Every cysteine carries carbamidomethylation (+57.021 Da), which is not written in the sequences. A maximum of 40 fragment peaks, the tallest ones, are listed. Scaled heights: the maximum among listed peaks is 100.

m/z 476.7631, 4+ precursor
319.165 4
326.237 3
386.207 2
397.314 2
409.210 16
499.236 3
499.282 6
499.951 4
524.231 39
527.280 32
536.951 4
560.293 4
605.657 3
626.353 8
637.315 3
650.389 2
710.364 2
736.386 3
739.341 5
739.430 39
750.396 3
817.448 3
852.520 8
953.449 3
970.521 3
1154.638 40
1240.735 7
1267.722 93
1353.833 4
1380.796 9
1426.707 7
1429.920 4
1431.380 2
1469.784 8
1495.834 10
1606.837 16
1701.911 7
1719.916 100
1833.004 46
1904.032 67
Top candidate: ALIHK[+86.0368]HRPDLIDFDK
Assignment confidence: probable, 90%
Modifications: hydroxyisobutyrylation on K5; Formula: C87H138N24O24; Precursor error: -4.3 ppm; Backbone bonds with an ion: 8 of 14; Observed mass: 1903.023 Da; Termini: one end was not made by the enzyme; Stretches of unproven order: K5-D9, F13-K15
Fragment ions: y5++ at 319.17, y3 at 409.21, b12+++ at 499.28, y4 at 524.23, y5 at 637.32, b12-H2O++ at 739.43, y6 at 750.40, b9 at 1154.64, b10 at 1267.72, b11 at 1380.80, y11 at 1469.78, b12 at 1495.83, y12 at 1606.84, y13-H2O at 1701.91, y13 at 1719.92, y14 at 1833.00, p at 1904.03

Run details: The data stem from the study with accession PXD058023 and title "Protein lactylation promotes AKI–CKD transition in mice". In terms of species, the sample is from Mus musculus. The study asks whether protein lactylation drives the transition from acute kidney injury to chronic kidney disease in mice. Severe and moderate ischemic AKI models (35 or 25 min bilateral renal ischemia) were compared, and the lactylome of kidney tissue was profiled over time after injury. Sample details: material: kidney. Digestion enzyme: trypsin. These spectra were measured on timsTOF Pro. These are deconvoluted peaks, so an ion of higher charge, the precursor included, can appear at its 1+ m/z.